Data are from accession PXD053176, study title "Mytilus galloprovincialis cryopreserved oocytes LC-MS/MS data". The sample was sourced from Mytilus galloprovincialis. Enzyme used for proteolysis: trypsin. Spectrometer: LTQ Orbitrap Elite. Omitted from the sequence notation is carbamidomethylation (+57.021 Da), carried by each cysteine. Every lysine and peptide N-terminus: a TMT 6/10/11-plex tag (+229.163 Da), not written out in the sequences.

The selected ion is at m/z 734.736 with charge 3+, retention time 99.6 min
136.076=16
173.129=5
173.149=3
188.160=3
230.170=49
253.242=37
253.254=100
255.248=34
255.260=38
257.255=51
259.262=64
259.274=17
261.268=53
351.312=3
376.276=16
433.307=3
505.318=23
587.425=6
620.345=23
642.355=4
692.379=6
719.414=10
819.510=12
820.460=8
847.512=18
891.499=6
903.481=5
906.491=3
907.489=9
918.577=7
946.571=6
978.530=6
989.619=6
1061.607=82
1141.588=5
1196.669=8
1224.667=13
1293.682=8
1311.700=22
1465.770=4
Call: KMEVDYSATVDEK, firm
Calculated mass: 2201.1858 Da; Bond coverage: 11 of 12; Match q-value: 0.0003; Source protein: 26S proteasome regulatory subunit N5 (MGAL_10B078090, A0A8B6BGE7); Position in protein: 17-29; Organism: Mytilus galloprovincialis; Observed mass: 2201.186 Da; Order not fixed by the main ion series: M2-E3
Ions assigned:
mz,ion
376.276,y1
505.318,y2
620.345,y3
719.414,y4
820.460,y5
891.499,y6
978.530,y7
1141.588,y8
587.425,b1
847.512,b3
946.571,b4
1061.607,b5
1224.667,b6
1311.700,b7
1293.682,b7-H2O
1465.770,b9-H2O
819.510,a3
1196.669,a6
136.076,immonium Y
230.170,cleaved tag